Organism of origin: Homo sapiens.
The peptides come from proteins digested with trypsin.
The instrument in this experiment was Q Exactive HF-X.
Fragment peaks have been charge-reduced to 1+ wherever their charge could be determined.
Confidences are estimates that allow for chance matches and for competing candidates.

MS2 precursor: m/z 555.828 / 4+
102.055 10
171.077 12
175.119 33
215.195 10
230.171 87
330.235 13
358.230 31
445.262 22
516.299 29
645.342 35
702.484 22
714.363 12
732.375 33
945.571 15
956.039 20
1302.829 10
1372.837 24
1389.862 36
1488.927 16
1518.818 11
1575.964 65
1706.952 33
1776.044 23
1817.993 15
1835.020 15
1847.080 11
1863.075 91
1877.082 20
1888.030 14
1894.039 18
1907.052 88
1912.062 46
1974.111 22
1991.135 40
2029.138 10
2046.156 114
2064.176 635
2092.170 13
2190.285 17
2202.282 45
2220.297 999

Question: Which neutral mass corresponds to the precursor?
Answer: In daltons, 2219.283, from (m/z − 1.00728) × 4.

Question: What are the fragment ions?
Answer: precursor 2220.30, y14 1863.08, tag ion 230.17, y11 1575.96, y9 1389.86, b4 645.34, y1 175.12, b5 732.38, b1 358.23, b3 516.30, y9-NH3 1372.84, y13 1776.04, y4 702.48, b2 445.26, y10 1488.93, y7 945.57, a1 330.24, b5-H2O 714.36, b11 1518.82, E immonium 102.06, y8 1302.83

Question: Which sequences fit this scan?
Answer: [TMT6plex]-QSAESVSK[TMT6plex]GGEK[TMT6plex]LGR
Reliability: 99%